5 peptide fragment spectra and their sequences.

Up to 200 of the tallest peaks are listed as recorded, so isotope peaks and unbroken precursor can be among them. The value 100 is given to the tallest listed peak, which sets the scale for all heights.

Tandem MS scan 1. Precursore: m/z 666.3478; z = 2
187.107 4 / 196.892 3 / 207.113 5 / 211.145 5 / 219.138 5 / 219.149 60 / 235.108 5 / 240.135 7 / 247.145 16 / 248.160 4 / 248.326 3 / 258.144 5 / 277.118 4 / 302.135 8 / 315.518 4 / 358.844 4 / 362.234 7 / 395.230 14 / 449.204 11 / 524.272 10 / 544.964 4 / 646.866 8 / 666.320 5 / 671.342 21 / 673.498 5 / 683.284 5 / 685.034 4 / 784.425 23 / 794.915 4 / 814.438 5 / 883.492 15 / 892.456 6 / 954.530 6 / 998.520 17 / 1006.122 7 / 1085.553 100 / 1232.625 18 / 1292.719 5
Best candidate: VFSDVLFEFTK
P(correct): 99%
Neutral mass: 1330.681 Da
Identified fragments:
207.113	int(FS-CO)
219.149	a2
235.108	int(FS)
247.145	b2
248.160	y2
277.118	int(FE)
302.135	int(SDV)
395.230	y3
449.204	b4
524.272	y4
671.342	y5
784.425	y6
883.492	y7
998.520	y8
1085.553	y9
1232.625	y10

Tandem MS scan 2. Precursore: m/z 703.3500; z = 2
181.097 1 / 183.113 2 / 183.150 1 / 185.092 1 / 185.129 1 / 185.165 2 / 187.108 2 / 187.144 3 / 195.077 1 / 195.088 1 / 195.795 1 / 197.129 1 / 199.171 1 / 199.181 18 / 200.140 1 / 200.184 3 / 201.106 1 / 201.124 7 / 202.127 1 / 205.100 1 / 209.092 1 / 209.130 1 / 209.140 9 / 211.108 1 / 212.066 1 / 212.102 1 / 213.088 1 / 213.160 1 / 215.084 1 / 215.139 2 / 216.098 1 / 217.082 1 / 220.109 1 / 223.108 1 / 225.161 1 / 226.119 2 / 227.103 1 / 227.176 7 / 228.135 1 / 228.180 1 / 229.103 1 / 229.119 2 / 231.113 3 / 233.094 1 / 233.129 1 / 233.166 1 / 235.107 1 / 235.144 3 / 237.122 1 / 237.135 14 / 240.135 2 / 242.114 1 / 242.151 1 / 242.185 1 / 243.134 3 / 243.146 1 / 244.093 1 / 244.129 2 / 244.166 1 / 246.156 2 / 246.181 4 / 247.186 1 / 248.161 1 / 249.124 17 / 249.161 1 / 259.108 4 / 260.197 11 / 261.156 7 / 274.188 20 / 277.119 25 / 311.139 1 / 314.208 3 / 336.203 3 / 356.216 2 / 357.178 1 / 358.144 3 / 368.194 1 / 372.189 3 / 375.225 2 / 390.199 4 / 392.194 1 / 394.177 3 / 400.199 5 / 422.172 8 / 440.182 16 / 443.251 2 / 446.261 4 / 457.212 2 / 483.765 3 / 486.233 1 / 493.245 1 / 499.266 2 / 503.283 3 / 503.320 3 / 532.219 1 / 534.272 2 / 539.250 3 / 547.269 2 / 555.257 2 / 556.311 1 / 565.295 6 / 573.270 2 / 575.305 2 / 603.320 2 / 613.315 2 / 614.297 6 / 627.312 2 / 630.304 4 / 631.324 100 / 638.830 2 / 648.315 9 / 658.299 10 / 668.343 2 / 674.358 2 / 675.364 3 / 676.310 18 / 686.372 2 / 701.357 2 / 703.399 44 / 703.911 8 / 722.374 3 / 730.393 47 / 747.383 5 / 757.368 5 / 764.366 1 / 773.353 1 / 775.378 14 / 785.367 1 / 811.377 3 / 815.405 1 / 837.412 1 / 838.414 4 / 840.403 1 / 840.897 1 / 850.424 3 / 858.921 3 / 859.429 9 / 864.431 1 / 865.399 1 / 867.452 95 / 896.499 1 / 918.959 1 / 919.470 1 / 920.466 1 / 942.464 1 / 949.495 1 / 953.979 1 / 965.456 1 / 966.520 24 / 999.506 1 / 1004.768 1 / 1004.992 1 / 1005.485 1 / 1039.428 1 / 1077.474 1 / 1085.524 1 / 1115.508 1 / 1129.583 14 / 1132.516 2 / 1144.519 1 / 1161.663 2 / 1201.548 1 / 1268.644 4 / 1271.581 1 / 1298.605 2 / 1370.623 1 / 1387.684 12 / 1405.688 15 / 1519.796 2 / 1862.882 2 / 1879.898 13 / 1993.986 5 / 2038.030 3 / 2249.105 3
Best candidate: EFYVHVPMEVR
P(correct): 99%
Neutral mass: 1404.685 Da
Identified fragments:
197.129	int(VP)
201.106	int(PM-CO)
201.124	int(EV-CO)
202.127	int(EV-CO) M+1
209.140	int(VH-CO)
211.108	int(EV-H2O)
229.103	int(PM)
229.119	int(EV)
237.135	int(VH)
249.124	a2
259.108	b2-H2O
274.188	y2
277.119	b2
311.139	int(FY)
336.203	int(VHV)
358.144	int(PME)
400.199	int(YVH)
422.172	b3-H2O
440.182	b3
457.212	int(VPME)
483.765	y8^2
499.266	int(YVHV)
534.272	y4
539.250	b4
547.269	int(FYVH)
565.295	y9^2
613.315	y5-H2O
614.297	y5-NH3
631.324	y5
638.830	y10^2
648.315	a5
658.299	b5-H2O
676.310	b5
730.393	y6
747.383	a6
757.368	b6-H2O
775.378	b6
850.424	y7-NH3
867.452	y7
949.495	y8-NH3
966.520	y8
1129.583	y9
1132.516	b9
1405.688	prec

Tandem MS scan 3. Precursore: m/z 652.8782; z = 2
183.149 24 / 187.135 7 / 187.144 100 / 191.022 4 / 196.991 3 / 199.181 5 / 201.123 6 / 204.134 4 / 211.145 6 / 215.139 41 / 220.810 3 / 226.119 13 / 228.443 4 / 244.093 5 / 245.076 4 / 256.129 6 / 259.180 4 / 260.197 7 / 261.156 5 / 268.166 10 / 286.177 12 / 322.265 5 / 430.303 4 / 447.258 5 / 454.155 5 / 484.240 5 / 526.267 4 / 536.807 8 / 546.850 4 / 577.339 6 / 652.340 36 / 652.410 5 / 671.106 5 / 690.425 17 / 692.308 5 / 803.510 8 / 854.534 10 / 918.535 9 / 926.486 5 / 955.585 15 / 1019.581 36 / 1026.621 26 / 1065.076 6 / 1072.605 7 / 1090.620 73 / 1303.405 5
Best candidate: TLATDILM[Oxidation]GLLK
P(correct): 99%
Neutral mass: 1303.742 Da
Identified fragments:
187.144	a2
215.139	b2
260.197	y2
268.166	b3-H2O
286.177	b3
430.303	y4
484.240	b5-H2O
536.807	y10-H2O^2
577.339	y5
690.425	y6
803.510	y7
854.534	y8-CH4SO
918.535	y8
955.585	y9-CH4SO
1019.581	y9
1026.621	y10-CH4SO
1072.605	y10-H2O
1090.620	y10

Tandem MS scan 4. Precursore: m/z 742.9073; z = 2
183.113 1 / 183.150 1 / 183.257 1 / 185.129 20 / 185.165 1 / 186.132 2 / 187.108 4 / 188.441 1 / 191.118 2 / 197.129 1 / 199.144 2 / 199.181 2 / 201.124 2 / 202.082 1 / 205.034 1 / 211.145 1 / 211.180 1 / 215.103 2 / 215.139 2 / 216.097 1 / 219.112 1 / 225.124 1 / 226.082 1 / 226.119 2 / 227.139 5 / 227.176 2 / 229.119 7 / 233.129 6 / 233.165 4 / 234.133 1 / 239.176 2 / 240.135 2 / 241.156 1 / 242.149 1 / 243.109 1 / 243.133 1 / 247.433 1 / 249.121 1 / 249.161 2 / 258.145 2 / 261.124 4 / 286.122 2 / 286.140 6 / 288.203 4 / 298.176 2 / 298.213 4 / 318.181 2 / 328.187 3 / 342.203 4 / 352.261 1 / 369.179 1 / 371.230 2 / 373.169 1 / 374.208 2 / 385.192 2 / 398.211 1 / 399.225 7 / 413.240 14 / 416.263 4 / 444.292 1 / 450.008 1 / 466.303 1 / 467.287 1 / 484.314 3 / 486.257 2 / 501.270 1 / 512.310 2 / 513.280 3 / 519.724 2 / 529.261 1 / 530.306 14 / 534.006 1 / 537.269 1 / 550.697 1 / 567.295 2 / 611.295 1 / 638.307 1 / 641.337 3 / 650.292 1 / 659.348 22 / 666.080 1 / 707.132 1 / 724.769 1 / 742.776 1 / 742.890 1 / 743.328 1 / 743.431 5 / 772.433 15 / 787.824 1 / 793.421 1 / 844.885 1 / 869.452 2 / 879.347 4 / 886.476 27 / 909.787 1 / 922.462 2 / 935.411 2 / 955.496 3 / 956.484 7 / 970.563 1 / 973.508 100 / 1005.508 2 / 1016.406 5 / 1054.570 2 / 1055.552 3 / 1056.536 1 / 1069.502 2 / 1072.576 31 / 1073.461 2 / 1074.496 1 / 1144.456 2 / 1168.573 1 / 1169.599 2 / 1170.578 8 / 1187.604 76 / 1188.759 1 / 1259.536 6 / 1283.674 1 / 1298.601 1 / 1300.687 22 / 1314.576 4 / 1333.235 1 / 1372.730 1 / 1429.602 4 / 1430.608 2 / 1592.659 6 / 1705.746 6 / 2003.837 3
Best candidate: ALIDVSNLENQIR
P(correct): 99%
Neutral mass: 1483.800 Da
Identified fragments:
185.129	b2
186.132	b2 M+1
187.108	int(VS)
199.181	int(LI-CO)
201.124	int(ID-CO)
202.082	int(SN)
215.103	int(DV)
215.139	int(LE-CO)
225.124	int(LE-H2O)
227.176	int(LI)
229.119	int(ID)
242.149	int(QI)
243.109	int(NQ)
243.133	int(LE)
288.203	y2
298.213	b3
328.187	int(IDV)
342.203	int(LID)
413.240	b4
416.263	y3
484.314	a5
512.310	b5
513.280	y4-NH3
530.306	y4
641.337	y5-H2O
659.348	y5
772.433	y6
869.452	y7-NH3
886.476	y7
956.484	y8-NH3
973.508	y8
1054.570	y9-H2O
1055.552	y9-NH3
1072.576	y9
1169.599	y10-H2O
1170.578	y10-NH3
1187.604	y10
1300.687	y11

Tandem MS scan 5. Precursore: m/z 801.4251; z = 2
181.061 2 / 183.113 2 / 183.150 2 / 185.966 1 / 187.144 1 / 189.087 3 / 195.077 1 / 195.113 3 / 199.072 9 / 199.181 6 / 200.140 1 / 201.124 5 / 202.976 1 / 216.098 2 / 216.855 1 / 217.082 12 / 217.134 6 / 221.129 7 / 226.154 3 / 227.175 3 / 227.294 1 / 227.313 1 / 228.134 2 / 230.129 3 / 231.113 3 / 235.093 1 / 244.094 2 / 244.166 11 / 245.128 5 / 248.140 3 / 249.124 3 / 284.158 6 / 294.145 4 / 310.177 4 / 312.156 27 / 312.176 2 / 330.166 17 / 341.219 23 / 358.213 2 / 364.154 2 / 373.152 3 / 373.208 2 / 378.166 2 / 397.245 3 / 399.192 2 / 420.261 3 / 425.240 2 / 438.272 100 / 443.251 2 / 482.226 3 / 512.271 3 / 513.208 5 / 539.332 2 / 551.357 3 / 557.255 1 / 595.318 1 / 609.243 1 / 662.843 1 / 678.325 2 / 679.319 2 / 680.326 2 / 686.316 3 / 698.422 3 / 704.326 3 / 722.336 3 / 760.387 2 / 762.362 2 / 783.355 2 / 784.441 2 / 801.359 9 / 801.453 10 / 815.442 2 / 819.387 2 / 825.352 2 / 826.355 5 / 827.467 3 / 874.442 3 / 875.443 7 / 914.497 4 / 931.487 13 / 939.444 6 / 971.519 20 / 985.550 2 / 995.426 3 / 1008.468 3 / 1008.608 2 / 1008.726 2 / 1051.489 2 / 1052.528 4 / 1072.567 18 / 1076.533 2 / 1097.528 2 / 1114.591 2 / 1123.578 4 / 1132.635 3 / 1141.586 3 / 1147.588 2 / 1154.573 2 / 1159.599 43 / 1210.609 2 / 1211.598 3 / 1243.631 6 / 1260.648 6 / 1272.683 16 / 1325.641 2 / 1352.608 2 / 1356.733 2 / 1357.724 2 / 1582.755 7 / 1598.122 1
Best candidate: ESIISTGSEFLPPPK
P(correct): 99%
Neutral mass: 1600.836 Da
Identified fragments:
183.113	int(SI-H2O)
189.087	a2
195.113	int(PP)
199.072	b2-H2O
199.181	int(II-CO)
201.124	int(SI)
217.082	b2
226.154	y2-H2O
227.175	int(II)
244.166	y2
312.156	b3-H2O
330.166	b3
341.219	y3
358.213	int(FLP)
420.261	y4-H2O
425.240	b4-H2O
438.272	y4
443.251	b4
512.271	b5-H2O
551.357	y5
698.422	y6
827.467	y7
914.497	y8
971.519	y9
1051.489	b10
1072.567	y10
1141.586	y11-H2O
1159.599	y11
1243.631	b12-H2O
1272.683	y12

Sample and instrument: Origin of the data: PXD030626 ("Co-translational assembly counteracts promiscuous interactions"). The specimen is from Saccharomyces cerevisiae. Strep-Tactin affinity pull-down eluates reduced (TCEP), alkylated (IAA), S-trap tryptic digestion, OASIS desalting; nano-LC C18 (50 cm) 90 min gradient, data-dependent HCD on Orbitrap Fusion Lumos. Enzyme: trypsin. Spectra from Orbitrap Fusion Lumos. Fragment peaks have been charge-reduced to 1+ wherever their charge could be determined.